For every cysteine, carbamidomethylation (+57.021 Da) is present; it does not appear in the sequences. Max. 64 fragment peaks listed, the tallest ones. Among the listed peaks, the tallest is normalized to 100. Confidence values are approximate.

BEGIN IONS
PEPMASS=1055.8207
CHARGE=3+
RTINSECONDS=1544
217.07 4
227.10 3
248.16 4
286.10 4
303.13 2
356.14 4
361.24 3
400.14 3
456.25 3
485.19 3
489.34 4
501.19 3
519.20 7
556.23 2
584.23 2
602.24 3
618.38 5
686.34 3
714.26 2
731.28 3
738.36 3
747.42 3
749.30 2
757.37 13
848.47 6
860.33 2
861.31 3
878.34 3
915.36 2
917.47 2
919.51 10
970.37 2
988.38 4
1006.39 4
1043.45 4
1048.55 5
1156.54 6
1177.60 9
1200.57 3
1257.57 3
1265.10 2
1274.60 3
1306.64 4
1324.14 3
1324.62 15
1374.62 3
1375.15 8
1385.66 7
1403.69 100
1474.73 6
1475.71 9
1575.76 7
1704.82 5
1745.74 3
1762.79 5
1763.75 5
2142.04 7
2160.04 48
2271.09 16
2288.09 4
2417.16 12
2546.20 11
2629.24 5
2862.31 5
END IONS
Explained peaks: 248.16 (y2+), 361.24 (y3+), 489.34 (y4+), 618.38 (y5+), 747.42 (y6+), 848.47 (y7+), 919.51 (y8+), 1048.55 (y9+), 1177.60 (y10+), 1306.64 (y11+), 1403.69 (y12+), 1474.73 (y13+), 1575.76 (y14+), 1704.82 (y15+), 2160.04 (y19+), 2288.09 (y20+), 2417.16 (y21+), 2546.20 (y22+), 1324.14 (y23++), 2862.31 (y25+), 519.20 (b5+), 749.30 (b7+), 878.34 (b8+), 1006.39 (b9+), 1762.79 (b16+), 1385.66 (y12-H2O+), 2142.04 (y19-H2O+), 2271.09 (y20-NH3+), 1200.57 (y21-NH3++), 1265.10 (y22-NH3++), 2629.24 (y23-H2O+), 286.10 (b3-H2O+), 400.14 (b4-H2O+), 501.19 (b5-H2O+), 602.24 (b6-H2O+), 731.28 (b7-H2O+), 860.33 (b8-H2O+), 861.31 (b8-NH3+), 988.38 (b9-H2O+), 1745.74 (b16-NH3+), 227.10 (int PE), 303.13 (int TSN), 356.14 (int PEE), 456.25 (int PTEK), 485.19 (int PEEE), 556.23 (int PEEEA)
Putative peptide: DTSNTTEEQPTEKETAPEEEATEEKITK
Certainty: 99%
Modified residues: none
Chemical formula: C129H209N33O59
Calculated monoisotopic mass: 3164.4368 Da
Share of listed intensity explained: 80%
Cleavages seen: 20 of 27
Protein match: AMP-activated protein kinase glycogen-binding domain-containing protein (SMACR_07073, A0A8S8ZLW7)
Residues: 488-515
Neutral mass: 3164.440 Da
Stretches of unproven order: D1-S3, N4-T5, P10-K13, T27-K28

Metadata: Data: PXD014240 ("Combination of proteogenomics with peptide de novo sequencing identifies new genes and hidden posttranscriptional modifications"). Species: Sordaria macrospora. Enzyme used for proteolysis: trypsin.